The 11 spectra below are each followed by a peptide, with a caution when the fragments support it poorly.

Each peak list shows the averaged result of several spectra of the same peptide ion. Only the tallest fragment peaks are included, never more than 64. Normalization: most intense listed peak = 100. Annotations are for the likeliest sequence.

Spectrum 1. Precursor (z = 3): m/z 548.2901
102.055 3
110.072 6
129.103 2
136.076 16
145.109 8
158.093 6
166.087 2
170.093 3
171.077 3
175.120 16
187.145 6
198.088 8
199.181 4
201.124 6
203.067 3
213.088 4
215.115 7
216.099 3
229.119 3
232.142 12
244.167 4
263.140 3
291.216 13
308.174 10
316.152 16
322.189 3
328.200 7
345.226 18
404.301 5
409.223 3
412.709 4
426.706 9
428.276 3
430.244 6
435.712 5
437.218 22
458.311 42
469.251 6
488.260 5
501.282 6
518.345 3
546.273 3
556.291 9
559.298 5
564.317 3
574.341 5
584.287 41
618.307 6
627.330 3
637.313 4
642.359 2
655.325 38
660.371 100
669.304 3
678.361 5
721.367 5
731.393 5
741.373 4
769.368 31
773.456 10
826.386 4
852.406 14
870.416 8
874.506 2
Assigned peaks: 102.055 (immonium E); 136.076 (immonium Y); 145.109 (cleaved tag); 158.093 (y1-NH3); 175.120 (y1); 198.088 (internal NT-H2O); 201.124 (internal IS); 203.067 (internal SD); 215.115 (y2-NH3); 216.099 (internal NT); 229.119 (internal DI); 232.142 (y2); 308.174 (b1); 316.152 (internal ISD); 328.200 (y3-NH3); 345.226 (y3); 409.223 (a2); 437.218 (b2); 458.311 (y4); 556.291 (a3); 584.287 (b3); 627.330 (a4); 637.313 (b4-H2O); 642.359 (y6-H2O); 655.325 (b4); 660.371 (y6); 741.373 (a5); 769.368 (b5); 773.456 (y7); 852.406 (b6-H2O); 870.416 (b6); 874.506 (y8)
Candidate: (+144.10)-YEFANTISDIIGR, near certain, 99%

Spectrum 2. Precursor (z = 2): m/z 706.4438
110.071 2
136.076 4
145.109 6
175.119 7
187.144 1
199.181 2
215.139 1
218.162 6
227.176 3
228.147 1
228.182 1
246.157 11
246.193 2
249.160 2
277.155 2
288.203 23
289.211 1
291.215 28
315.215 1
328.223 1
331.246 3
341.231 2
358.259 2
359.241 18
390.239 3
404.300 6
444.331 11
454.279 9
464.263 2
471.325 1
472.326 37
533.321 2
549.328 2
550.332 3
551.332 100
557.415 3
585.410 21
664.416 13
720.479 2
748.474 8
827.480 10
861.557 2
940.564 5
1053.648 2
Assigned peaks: 136.076 (immonium Y); 145.109 (cleaved tag); 199.181 (internal IL-CO); 218.162 (a1); 227.176 (internal IL); 246.157 (b1); 249.160 (internal IY-CO); 277.155 (internal IY); 291.215 (y1); 331.246 (a2); 341.231 (b2-H2O); 359.241 (b2); 390.239 (internal LIY); 444.331 (a3); 454.279 (y2); 472.326 (b3); 533.321 (y3-H2O); 551.332 (y3); 557.415 (a4); 585.410 (b4); 664.416 (y4); 720.479 (a5); 748.474 (b5); 827.480 (y5); 861.557 (b6); 940.564 (y6); 1053.648 (y7)
Candidate: (+144.10)-TILIYIPYK(+144.10), near certain, 99%

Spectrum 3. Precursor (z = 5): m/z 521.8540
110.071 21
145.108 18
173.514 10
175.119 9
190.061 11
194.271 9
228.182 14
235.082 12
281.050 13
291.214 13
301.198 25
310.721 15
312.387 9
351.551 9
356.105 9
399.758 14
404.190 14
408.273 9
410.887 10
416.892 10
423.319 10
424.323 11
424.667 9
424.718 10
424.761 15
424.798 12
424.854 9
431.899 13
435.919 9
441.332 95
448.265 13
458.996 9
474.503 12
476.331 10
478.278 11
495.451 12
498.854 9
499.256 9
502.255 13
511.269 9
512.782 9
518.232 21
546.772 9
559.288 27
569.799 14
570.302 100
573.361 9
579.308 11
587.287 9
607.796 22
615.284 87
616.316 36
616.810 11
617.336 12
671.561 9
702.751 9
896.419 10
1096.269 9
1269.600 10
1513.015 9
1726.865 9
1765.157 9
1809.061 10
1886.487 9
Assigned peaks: 110.071 (immonium H); 145.108 (cleaved tag); 175.119 (y1); 404.190 (y3); 478.278 (b5 2+); 502.255 (p-H3PO4 5+); 518.232 (y4); 559.288 (y8 2+); 570.302 (b7-H3PO4 2+); 607.796 (y9-NH3 2+); 615.284 (y5); 616.316 (y9 2+); 616.810 (y9 2+ isotope); 617.336 (internal NTK(+144.10)E)
Candidate: (+144.10)-VFK(+144.10)YES(+79.97)DHNTK(+144.10)EPNNDR, near certain, 98%

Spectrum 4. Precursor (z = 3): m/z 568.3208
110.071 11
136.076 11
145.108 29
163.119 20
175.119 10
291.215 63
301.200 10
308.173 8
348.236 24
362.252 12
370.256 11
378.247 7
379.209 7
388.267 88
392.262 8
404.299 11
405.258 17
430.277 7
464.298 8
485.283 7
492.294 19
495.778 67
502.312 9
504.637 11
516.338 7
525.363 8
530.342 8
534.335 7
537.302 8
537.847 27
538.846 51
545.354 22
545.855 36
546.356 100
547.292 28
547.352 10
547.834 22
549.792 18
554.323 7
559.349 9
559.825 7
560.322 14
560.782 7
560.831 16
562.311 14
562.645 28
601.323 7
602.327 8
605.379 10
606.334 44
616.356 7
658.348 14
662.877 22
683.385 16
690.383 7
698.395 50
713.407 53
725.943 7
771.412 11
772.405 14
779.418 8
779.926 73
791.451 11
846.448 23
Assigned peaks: 136.076 (immonium Y); 145.108 (cleaved tag); 291.215 (y1); 308.173 (b1); 370.256 (y2-H2O); 379.209 (b2); 388.267 (y2); 464.298 (a3); 485.283 (y3-NH3); 492.294 (b3); 495.778 (b7 2+); 502.312 (y3); 549.792 (y8 2+); 562.645 (p-NH3 3+); 601.323 (b9 2+); 605.379 (b4); 606.334 (y9 2+); 616.356 (y4); 658.348 (b10 2+); 662.877 (y10 2+); 698.395 (y11 2+); 713.407 (y5)
Candidate: (+144.10)-YAILNRDPNNPK(+144.10), near certain, 99%

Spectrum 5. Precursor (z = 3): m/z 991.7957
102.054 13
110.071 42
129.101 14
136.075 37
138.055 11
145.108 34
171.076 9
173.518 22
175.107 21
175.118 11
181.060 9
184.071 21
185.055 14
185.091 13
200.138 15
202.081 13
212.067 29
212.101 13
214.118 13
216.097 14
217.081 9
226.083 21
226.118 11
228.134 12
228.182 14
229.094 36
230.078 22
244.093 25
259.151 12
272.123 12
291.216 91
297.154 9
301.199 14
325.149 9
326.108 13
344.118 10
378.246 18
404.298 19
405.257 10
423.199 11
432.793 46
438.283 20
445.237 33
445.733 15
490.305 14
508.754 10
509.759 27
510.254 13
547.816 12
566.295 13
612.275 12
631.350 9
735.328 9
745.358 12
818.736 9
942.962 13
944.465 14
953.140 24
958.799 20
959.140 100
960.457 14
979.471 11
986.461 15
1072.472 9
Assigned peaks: 102.054 (immonium E); 136.075 (immonium Y); 145.108 (cleaved tag); 291.216 (y1); 378.246 (y2); 423.199 (b2); 432.793 (y5 2+); 490.305 (y6 2+); 547.816 (y7 2+); 735.328 (b11 2+); 959.140 (p-H3PO4 3+)
Candidate: (+144.10)-YDEGREIFEGENT(+79.97)DDDTK(+144.10)LSK(+144.10), likely, 70%; alternatively (+144.10)-Y(+79.97)DEGREIFEGENTDDDTK(+144.10)LSK(+144.10), long shot, 10%; alternatively (+144.10)-YDEGREIFEGENTDDDT(+79.97)K(+144.10)LSK(+144.10), long shot, 5%
These differ only in where the modification sits.

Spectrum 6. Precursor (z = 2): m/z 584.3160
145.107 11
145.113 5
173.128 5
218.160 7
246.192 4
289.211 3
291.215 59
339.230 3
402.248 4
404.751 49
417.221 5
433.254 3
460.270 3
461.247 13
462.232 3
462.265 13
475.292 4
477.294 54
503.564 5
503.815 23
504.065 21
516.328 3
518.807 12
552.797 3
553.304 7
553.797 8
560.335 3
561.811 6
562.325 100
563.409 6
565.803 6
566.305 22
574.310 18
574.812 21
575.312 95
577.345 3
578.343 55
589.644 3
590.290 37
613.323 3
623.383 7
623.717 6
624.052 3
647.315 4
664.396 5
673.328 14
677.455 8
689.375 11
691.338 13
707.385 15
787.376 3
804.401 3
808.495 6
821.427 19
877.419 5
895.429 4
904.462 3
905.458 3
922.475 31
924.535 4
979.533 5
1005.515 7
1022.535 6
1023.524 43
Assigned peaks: 145.107 (cleaved tag); 218.160 (a1); 291.215 (y1); 433.254 (a3); 460.270 (y2-NH3); 461.247 (b3); 477.294 (y2); 560.335 (y3-H2O); 575.312 (p-H2O 2+); 578.343 (y3); 590.290 (b4); 673.328 (b5-H2O); 689.375 (y4-H2O); 691.338 (b5); 707.385 (y4); 804.401 (y5-NH3); 821.427 (y5); 877.419 (b6); 904.462 (y6-H2O); 905.458 (y6-H2O isotope); 922.475 (y6)
Candidate: (+144.10)-TTNETWK(+144.10), near certain, 99%

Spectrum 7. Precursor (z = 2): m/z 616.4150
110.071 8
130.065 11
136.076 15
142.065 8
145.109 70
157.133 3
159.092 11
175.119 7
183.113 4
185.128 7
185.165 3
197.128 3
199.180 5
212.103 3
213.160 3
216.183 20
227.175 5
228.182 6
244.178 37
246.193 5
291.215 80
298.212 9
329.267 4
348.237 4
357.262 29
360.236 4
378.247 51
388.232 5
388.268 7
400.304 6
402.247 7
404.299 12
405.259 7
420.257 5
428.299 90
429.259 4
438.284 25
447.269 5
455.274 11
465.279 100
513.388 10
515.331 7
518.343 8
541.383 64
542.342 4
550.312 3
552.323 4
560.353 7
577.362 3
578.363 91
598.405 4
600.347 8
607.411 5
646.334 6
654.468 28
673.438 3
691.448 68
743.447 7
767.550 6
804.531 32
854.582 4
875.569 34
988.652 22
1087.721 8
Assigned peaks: 145.109 (cleaved tag); 157.133 (internal IA-CO); 185.128 (internal IA); 199.180 (internal LL-CO); 216.183 (a1); 227.175 (internal LL); 244.178 (b1); 291.215 (y1); 298.212 (internal IAL); 329.267 (a2); 357.262 (b2); 360.236 (y2-H2O); 378.247 (y2); 400.304 (a3); 428.299 (b3); 438.284 (y7 2+); 447.269 (y3-H2O); 465.279 (y3); 513.388 (a4); 541.383 (b4); 560.353 (y4-H2O); 578.363 (y4); 607.411 (p-H2O 2+); 654.468 (b5); 673.438 (y5-H2O); 691.448 (y5); 767.550 (b6); 804.531 (y6); 854.582 (b7); 875.569 (y7); 988.652 (y8)
Candidate: (+144.10)-VIALLLSSK(+144.10), near certain, 99%

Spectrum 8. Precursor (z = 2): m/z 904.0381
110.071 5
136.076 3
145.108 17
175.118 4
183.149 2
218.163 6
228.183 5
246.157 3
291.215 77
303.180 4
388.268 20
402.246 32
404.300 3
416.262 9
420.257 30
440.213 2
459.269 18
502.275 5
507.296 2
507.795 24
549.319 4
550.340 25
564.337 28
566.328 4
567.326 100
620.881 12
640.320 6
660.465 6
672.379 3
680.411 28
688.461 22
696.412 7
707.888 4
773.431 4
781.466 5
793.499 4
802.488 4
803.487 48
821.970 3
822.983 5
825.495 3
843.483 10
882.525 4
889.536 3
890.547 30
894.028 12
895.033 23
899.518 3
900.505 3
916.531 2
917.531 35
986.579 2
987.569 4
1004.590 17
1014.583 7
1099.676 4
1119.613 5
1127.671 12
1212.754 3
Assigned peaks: 145.108 (cleaved tag); 218.163 (a1); 246.157 (b1); 291.215 (y1); 303.180 (b2); 388.268 (a3); 402.246 (y2-H2O); 416.262 (b3); 420.257 (y2); 440.213 (internal DNPL); 459.269 (b6 2+); 502.275 (internal K(+144.10)DN); 507.795 (b7 2+); 549.319 (y3-H2O); 564.337 (b8 2+); 567.326 (y3); 620.881 (b9 2+); 660.465 (a4); 680.411 (y4); 688.461 (b4); 696.412 (y9 2+); 781.466 (y11 2+); 793.499 (y5); 803.487 (b5); 889.536 (a6); 890.547 (y6); 895.033 (p-H2O 2+); 899.518 (b6-H2O); 900.505 (b6-NH3); 917.531 (b6); 986.579 (y7-H2O); 987.569 (y7-NH3); 1004.590 (y7); 1014.583 (b7); 1099.676 (a8); 1119.613 (y8); 1127.671 (b8)
Candidate: (+144.10)-TGIK(+144.10)DNPLIFEK(+144.10), near certain, 99%

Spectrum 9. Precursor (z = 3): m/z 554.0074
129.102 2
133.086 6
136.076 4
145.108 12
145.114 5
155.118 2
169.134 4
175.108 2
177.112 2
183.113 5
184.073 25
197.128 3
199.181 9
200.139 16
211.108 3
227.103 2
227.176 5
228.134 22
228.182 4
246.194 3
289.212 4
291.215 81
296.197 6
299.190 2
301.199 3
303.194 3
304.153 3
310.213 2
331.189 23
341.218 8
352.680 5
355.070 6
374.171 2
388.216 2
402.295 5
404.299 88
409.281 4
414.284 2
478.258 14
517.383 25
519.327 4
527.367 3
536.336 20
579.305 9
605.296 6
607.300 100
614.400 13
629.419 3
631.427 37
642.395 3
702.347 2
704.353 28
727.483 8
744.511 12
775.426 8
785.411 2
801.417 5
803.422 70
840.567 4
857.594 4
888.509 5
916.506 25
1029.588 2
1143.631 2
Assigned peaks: 145.108 (cleaved tag); 169.134 (internal PV-CO); 197.128 (internal PV); 199.181 (internal LL-CO); 200.139 (internal LN-CO); 227.103 (internal EP); 227.176 (internal LL); 228.134 (internal LN); 291.215 (y1); 303.194 (a1); 310.213 (internal PVL); 331.189 (b1); 341.218 (internal LLN); 374.171 (internal FEP); 404.299 (y2); 478.258 (b2); 517.383 (y3); 527.367 (y8 2+); 579.305 (a3); 607.300 (b3); 614.400 (y4-NH3); 631.427 (y4); 704.353 (b4); 727.483 (y5-NH3); 744.511 (y5); 775.426 (a5); 785.411 (b5-H2O); 803.422 (b5); 840.567 (y6-NH3); 857.594 (y6); 888.509 (a6); 916.506 (b6); 1029.588 (b7); 1143.631 (b8)
Candidate: (+144.10)-WFEPVLLNLLK(+144.10), near certain, 99%

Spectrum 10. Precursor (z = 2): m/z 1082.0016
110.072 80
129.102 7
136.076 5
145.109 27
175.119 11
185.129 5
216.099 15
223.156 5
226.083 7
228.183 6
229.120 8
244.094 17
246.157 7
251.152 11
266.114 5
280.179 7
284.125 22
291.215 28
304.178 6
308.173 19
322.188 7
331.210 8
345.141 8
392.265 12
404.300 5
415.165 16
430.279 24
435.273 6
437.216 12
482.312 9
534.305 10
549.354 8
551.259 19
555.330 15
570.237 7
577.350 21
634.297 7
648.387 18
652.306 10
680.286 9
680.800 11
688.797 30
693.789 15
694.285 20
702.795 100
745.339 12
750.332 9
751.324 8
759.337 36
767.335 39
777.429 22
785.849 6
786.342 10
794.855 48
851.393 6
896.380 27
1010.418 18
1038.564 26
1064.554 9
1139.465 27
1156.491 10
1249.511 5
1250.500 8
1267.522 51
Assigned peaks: 110.072 (immonium H); 136.076 (immonium Y); 145.109 (cleaved tag); 185.129 (internal LA); 216.099 (internal NT); 223.156 (internal HL-CO); 226.083 (internal EN-H2O); 229.120 (y2-H2O); 244.094 (internal EN); 251.152 (internal HL); 280.179 (a1); 308.173 (b1); 322.188 (internal HLA); 345.141 (internal ENT); 435.273 (internal HLAI); 437.216 (b2); 551.259 (b3); 652.306 (b4); 693.789 (b10-H2O 2+); 694.285 (b10-NH3 2+); 702.795 (b10 2+); 759.337 (b11 2+); 767.335 (b5); 785.849 (b12-H2O 2+); 786.342 (b12-NH3 2+); 794.855 (b12 2+); 851.393 (b13 2+); 896.380 (b6); 1010.418 (b7); 1139.465 (b8); 1249.511 (b9-H2O); 1250.500 (b9-NH3); 1267.522 (b9)
Candidate: (+144.10)-YENTDENEQHLAITNEV, near certain, 99%

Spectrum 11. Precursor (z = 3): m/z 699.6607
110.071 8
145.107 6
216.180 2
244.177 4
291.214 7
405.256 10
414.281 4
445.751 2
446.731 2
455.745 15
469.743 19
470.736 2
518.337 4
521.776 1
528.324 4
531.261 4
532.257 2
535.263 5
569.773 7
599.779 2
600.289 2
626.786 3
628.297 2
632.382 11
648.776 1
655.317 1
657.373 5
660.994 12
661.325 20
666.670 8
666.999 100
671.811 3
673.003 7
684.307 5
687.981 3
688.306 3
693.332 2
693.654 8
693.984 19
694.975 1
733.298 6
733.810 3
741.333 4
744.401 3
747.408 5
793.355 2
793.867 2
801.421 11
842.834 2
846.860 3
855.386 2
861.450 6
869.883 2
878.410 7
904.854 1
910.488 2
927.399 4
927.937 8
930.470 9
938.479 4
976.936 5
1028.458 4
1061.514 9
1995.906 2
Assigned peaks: 110.071 (immonium H); 145.107 (cleaved tag); 216.180 (a1); 244.177 (b1); 291.214 (y1); 405.256 (y2); 414.281 (b3); 469.743 (b8 2+); 518.337 (y3); 528.324 (b4); 531.261 (y8-H3PO4 2+); 535.263 (b9 2+); 569.773 (b10-H3PO4 2+); 628.297 (y10-H3PO4 2+); 632.382 (y4); 648.776 (y9 2+); 657.373 (b5); 666.999 (p-H3PO4 3+); 671.811 (y11-H3PO4 2+); 684.307 (b12-H3PO4 2+); 693.654 (p-H2O 3+); 693.984 (p-NH3 3+); 733.298 (b12 2+); 733.810 (b12 2+ isotope); 741.333 (b13-H3PO4 2+); 744.401 (b6); 747.408 (y5); 793.355 (y13-H3PO4 2+); 793.867 (y13-H3PO4 2+ isotope); 801.421 (b7); 846.860 (b14 2+); 861.450 (y6); 878.410 (y15-H3PO4 2+); 910.488 (a8); 927.399 (y15 2+); 930.470 (y7-H3PO4); 938.479 (b8); 1028.458 (y7); 1061.514 (y8-H3PO4)
Candidate: (+144.10)-VGINESGHMS(+79.97)NDNINK(+144.10), near certain, 99%

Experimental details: Sample organism: Plasmodium falciparum. Fragmentation by HCD.